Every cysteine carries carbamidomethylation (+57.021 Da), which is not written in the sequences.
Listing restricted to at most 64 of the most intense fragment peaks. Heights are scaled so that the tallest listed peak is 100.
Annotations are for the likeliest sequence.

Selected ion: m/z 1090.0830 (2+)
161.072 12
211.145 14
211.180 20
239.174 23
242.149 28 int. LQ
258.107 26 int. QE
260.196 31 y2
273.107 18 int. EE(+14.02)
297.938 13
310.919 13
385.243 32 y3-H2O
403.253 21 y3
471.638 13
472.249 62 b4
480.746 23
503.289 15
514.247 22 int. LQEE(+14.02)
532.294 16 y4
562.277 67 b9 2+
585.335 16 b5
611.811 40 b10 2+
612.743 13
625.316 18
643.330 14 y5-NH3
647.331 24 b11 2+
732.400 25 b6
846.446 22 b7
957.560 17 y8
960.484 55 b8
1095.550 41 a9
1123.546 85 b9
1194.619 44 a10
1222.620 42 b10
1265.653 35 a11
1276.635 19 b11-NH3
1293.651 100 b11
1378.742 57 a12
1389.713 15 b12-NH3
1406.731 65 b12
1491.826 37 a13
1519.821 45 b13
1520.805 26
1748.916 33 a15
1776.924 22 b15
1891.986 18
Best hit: RSIDIFNNYVALLQEE(+14.02)LK - 90%
Modifications: methylation on E16
Calculated monoisotopic mass: 2178.1685 Da
Precursor error: -7.8 ppm
Bonds covered: 13 of 17
Source protein: Peptidyl-prolyl cis-trans isomerase (Fjoh_3911, A5FCZ3)
Residues: 63-80
Protein's organism: Flavobacterium johnsoniae
Neutral mass: 2178.151 Da

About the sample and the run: The sample comes from Flavobacterium johnsoniae UW101. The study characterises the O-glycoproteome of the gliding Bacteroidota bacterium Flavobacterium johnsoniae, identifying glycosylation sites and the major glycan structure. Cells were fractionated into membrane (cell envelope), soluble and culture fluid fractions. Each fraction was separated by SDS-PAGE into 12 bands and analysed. The sample: strain: UW101; material: soluble fraction; extract: SDS-PAGE gel bands, trypsin digest. The digest was prepared with trypsin. Spectra were acquired on Orbitrap Fusion Lumos.